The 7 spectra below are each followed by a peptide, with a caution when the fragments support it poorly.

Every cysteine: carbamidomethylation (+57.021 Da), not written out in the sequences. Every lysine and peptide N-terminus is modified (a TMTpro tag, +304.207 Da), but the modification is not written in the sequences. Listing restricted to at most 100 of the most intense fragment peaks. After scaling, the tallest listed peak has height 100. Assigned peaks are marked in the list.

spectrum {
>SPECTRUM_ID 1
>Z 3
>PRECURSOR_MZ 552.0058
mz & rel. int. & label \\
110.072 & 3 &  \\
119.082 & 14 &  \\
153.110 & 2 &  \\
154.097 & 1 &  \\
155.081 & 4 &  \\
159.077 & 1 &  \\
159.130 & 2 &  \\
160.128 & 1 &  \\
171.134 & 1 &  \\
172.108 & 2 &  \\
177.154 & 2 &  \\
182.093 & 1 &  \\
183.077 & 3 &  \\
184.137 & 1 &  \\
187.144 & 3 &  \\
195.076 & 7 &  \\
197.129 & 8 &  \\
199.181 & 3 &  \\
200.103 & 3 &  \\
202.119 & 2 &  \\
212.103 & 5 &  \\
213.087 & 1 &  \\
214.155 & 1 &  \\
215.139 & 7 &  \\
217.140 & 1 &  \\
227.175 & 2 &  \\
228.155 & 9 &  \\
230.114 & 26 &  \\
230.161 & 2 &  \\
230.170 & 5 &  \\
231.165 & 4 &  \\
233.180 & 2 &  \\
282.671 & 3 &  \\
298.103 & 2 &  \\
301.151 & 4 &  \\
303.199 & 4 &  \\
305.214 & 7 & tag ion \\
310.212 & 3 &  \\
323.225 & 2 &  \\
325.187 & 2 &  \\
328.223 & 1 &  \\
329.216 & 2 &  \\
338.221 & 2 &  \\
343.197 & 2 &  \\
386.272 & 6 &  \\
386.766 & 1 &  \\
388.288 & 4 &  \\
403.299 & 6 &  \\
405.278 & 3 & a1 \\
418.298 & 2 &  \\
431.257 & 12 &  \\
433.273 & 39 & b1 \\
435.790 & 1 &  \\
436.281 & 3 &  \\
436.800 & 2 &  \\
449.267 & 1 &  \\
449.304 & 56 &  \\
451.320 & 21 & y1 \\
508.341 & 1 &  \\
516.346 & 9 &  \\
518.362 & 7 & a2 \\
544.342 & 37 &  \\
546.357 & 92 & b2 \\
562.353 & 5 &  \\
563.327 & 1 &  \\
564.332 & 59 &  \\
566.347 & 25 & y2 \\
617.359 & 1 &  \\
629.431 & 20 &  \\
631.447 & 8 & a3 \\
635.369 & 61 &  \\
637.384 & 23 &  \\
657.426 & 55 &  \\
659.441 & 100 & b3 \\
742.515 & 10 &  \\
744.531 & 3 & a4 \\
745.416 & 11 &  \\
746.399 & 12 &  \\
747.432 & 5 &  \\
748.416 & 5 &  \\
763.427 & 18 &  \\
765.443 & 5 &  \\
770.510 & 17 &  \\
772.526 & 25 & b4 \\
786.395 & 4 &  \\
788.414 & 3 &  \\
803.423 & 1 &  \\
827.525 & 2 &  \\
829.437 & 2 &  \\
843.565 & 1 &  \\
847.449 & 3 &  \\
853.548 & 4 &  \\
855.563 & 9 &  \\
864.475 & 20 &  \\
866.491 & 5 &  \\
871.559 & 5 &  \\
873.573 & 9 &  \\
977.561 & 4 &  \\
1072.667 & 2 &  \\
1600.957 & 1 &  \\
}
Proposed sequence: QLLLDTVDK at M+1
Conf.: fair, 80%
Other contenders: QLLLTDVDK at M+1 [speculative, 10%]
The peaks leave doubt about the order of one residue pair.

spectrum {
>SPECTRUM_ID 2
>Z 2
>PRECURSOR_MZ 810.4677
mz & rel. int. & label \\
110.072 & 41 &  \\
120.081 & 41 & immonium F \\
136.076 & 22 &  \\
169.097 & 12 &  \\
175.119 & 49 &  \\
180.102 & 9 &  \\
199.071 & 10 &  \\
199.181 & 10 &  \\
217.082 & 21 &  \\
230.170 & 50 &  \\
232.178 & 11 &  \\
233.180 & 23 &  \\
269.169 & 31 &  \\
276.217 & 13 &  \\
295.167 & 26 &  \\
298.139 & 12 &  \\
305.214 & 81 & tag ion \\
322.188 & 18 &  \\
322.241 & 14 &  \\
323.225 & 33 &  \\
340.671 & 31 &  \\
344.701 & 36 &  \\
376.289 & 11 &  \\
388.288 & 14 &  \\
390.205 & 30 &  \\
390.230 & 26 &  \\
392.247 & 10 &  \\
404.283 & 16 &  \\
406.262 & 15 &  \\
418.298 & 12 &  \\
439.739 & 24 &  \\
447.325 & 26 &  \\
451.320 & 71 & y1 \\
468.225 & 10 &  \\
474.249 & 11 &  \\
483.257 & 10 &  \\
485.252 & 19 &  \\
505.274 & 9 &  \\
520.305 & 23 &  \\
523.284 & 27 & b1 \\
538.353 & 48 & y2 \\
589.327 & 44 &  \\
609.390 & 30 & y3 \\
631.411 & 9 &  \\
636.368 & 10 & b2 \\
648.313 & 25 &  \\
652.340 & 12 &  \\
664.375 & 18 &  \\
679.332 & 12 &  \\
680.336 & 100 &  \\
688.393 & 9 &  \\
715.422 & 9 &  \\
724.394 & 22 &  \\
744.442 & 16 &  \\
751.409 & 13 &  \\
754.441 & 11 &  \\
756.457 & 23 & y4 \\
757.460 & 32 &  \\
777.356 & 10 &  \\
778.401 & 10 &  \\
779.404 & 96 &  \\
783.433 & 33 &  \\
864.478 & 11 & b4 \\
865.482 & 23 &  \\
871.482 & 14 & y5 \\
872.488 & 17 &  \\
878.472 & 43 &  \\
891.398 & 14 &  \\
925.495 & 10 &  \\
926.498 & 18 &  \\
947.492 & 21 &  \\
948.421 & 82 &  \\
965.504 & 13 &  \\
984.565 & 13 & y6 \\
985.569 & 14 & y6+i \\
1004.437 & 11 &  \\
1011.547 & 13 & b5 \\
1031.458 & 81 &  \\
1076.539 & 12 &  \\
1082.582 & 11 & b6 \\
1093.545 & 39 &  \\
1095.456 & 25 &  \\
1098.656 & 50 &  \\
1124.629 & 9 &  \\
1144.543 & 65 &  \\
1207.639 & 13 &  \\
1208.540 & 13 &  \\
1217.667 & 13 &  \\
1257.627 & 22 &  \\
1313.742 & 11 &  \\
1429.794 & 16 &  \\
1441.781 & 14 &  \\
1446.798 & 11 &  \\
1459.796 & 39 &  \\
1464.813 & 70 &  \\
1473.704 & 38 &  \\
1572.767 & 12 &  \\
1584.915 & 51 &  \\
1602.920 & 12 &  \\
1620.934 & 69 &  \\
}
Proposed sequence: W[Dioxidation]ILDFASK
Conf.: tentative, 40%

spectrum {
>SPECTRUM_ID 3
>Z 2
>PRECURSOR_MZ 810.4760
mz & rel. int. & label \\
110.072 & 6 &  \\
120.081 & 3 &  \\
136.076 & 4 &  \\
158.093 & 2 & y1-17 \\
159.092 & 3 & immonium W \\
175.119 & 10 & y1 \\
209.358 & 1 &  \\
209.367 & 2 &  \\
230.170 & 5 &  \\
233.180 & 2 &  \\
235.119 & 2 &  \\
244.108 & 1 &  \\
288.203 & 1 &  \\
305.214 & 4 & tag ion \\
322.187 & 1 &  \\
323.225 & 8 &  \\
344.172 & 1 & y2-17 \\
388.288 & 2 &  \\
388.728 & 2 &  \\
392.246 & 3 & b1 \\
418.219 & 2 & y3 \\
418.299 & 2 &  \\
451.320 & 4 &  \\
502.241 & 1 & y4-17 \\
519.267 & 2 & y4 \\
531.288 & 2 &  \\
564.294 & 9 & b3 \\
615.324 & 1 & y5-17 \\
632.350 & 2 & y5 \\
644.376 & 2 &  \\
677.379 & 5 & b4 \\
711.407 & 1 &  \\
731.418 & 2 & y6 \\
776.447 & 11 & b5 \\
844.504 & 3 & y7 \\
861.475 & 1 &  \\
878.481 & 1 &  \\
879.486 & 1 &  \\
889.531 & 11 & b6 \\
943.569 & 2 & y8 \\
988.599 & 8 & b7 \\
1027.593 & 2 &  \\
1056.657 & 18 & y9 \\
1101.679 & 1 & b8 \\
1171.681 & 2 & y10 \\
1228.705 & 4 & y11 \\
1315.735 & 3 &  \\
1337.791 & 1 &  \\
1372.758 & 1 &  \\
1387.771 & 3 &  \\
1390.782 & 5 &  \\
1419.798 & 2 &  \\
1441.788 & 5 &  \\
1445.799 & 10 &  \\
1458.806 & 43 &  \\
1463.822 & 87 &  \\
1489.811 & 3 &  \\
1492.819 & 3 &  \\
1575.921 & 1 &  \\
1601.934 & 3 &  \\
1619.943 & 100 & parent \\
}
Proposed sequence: SGDLVIVLTGWR
Conf.: firm, 99%
Modified residues: only the fixed ones
Error: +0.4 ppm
Matched intensity: 48%

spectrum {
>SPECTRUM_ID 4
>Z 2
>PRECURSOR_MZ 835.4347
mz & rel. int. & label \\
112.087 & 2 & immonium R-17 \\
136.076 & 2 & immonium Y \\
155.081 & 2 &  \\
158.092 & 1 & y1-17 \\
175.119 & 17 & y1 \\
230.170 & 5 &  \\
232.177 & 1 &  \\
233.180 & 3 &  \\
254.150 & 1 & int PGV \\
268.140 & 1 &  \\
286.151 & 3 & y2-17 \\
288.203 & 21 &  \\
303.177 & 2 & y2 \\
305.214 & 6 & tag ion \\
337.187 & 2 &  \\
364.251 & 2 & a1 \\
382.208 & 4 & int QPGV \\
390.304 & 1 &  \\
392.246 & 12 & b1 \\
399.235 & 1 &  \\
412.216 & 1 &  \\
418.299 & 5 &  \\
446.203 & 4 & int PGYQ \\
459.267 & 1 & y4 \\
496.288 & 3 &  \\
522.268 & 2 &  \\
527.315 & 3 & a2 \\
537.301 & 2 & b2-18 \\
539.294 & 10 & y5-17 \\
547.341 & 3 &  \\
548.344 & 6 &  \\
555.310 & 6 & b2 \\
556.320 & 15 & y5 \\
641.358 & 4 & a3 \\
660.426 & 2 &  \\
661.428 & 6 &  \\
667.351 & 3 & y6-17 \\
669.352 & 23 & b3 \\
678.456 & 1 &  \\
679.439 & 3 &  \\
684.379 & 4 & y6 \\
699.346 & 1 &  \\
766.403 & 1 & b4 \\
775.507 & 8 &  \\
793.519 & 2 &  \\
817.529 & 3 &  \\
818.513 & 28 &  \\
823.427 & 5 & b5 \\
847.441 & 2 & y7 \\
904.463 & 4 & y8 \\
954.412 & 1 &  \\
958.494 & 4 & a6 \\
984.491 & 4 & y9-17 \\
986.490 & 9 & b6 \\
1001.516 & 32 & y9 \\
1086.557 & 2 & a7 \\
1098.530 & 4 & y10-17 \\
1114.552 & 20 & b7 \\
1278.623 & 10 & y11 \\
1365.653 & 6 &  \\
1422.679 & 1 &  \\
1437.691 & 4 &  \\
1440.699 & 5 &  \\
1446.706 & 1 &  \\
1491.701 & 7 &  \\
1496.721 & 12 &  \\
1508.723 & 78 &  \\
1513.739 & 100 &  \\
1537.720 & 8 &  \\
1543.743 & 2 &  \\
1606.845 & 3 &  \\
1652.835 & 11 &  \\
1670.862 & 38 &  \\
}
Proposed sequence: SYNPGYQPGVQR
Conf.: firm, 99%
Modified residues: only the fixed ones
Error: +0.2 ppm
Matched intensity: 36%

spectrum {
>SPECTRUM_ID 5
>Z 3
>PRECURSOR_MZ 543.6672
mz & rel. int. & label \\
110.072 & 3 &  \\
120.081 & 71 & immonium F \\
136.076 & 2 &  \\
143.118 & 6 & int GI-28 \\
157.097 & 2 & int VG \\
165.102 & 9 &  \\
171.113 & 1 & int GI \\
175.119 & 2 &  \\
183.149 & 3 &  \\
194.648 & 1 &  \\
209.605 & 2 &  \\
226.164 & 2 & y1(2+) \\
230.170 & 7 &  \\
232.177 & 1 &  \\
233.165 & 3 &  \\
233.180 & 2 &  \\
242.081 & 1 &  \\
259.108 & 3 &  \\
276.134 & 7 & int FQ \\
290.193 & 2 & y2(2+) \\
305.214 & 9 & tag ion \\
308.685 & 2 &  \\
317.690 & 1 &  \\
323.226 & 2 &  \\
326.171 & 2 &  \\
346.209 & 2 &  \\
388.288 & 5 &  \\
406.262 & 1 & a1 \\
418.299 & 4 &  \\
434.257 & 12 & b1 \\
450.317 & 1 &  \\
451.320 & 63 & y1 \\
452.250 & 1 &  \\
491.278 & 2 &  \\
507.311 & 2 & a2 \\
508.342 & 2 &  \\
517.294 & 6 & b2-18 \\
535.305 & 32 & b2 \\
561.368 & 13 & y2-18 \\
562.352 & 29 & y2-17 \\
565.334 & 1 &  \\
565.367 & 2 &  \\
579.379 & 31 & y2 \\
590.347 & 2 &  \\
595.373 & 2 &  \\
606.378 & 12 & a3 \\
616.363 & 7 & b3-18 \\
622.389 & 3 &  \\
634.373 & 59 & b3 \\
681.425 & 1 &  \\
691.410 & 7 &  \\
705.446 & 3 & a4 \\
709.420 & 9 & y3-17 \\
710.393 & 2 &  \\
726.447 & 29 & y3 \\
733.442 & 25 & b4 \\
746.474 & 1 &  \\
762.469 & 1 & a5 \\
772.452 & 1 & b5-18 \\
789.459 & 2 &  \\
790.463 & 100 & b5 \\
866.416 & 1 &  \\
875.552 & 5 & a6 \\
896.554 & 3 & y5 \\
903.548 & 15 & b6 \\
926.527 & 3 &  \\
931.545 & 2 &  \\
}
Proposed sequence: ETVVGIFQK
Conf.: tentative, 55%
Other contenders: ETVVGLFQK [tentative, 45%]
The sequence fits with Ile and with Leu.

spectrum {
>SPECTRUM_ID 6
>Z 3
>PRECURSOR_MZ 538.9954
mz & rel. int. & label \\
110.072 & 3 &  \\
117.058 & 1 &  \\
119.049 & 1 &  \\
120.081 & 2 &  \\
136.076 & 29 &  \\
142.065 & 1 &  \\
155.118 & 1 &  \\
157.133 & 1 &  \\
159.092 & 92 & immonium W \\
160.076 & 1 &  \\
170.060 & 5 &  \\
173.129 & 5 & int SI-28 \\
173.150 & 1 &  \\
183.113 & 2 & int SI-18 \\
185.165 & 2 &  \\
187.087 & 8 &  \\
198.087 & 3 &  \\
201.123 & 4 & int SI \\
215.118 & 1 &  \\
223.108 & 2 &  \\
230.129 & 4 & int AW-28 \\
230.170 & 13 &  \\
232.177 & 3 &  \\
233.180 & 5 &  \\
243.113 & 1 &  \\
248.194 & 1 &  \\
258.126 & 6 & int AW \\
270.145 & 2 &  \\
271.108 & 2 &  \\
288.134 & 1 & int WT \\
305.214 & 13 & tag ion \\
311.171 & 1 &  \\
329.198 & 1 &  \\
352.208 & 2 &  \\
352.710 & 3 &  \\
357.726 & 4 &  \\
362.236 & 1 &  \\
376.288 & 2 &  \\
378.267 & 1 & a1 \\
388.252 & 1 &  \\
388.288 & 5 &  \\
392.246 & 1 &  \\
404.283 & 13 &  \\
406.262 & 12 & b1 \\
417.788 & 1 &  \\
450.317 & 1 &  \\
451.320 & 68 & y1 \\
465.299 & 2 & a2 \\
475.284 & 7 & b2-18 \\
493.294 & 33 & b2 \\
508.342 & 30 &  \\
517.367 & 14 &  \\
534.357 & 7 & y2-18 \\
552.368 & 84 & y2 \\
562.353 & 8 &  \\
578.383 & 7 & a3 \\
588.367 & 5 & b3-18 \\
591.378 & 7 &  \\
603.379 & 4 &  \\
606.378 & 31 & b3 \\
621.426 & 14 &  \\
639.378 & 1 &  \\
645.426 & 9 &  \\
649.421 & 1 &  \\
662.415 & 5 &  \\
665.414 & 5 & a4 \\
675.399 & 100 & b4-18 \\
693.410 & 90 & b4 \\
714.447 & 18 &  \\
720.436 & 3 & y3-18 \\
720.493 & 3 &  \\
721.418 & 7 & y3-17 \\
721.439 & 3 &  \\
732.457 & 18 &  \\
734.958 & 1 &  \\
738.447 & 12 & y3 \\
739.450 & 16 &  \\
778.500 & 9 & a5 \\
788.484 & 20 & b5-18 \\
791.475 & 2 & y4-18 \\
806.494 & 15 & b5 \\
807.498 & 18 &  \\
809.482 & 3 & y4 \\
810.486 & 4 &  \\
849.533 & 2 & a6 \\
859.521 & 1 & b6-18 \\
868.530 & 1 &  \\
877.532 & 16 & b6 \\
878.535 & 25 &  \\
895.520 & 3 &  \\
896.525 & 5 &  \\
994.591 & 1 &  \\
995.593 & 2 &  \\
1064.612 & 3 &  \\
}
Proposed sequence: TSISLAWTK
Conf.: firm, 99%
Modified residues: only the fixed ones
Error: +0.4 ppm
Matched intensity: 66%

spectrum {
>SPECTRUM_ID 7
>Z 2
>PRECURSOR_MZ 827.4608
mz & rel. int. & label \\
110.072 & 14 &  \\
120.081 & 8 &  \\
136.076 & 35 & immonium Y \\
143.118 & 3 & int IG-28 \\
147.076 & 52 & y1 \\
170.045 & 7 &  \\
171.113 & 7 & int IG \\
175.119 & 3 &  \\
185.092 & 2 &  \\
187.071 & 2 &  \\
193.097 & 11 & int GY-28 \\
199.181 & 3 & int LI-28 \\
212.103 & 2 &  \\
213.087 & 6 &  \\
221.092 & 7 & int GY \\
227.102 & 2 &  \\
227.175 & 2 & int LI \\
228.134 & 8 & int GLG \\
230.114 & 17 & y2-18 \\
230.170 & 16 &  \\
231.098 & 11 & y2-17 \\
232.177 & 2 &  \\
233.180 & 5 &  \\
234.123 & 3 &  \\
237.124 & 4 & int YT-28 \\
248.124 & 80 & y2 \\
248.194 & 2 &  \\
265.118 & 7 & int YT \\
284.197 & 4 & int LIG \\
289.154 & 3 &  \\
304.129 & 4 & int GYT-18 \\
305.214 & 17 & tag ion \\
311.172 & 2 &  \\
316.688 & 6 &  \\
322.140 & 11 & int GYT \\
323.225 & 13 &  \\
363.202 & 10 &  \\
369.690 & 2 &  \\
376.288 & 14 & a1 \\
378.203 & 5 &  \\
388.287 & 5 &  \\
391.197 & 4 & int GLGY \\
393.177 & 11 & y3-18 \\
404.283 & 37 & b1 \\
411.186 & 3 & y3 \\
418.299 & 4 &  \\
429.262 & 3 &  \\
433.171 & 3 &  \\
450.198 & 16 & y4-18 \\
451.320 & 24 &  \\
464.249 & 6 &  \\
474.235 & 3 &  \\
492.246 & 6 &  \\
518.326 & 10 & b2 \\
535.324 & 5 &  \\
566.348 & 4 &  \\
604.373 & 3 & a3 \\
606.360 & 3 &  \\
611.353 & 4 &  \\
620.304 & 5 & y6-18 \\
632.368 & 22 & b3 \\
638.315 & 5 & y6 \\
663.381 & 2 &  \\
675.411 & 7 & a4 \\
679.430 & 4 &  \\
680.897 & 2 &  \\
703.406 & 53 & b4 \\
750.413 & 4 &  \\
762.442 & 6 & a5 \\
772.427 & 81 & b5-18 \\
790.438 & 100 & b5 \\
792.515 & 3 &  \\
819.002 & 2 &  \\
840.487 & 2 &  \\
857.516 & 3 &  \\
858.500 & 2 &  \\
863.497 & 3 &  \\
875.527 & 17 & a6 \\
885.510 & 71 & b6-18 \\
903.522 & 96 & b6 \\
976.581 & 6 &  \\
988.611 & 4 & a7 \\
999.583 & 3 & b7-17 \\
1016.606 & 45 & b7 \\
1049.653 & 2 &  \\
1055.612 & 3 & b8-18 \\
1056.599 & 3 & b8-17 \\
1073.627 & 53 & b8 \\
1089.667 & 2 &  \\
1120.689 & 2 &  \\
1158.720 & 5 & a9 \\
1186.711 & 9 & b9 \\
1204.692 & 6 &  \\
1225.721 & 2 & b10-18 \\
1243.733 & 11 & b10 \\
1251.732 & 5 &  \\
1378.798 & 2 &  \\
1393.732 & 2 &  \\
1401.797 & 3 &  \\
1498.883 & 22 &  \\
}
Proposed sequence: VNNASLIGLGYTQ
Conf.: firm, 99%
Modified residues: only the fixed ones
Error: +0.7 ppm
Matched intensity: 79%

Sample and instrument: The sample was taken from Python bivittatus. The protease here was trypsin. Measured on Q Exactive HF-X. Fragments with a clear isotope pattern were recalculated as singly charged ions.